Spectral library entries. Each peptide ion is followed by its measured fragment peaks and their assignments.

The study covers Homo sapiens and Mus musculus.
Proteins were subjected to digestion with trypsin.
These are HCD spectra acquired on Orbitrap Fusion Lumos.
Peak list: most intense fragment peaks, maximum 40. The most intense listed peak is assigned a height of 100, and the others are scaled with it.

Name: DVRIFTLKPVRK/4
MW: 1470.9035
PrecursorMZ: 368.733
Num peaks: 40
142.086 3
149.045 3
178.278 3
187.108 24 a2
187.144 16
228.650 4
239.150 4
242.186 4 internal-LK
242.198 3
250.171 12 y4(2+)
256.177 4 internal-VR
302.184 5
305.705 3 y5-17(2+)
311.183 6
314.219 7 y5(2+)
336.167 4
353.229 4 internal-PVR
357.237 3
370.761 3 y6(2+)
371.204 31 b3
371.240 23
389.266 3
402.282 5 y3
419.943 3 y10(3+)
421.285 13 y7(2+)
424.267 6
456.293 9 a4
481.324 3 y4-18
482.309 6 y4-17
484.288 18 b4
485.813 3 y8-18(2+)
494.819 5 y8(2+)
499.335 100 y4
518.308 5 internal-RIFT
603.398 6
627.429 21 y5
631.392 5
702.465 3
730.460 3
740.513 5 y6
How sure: 99%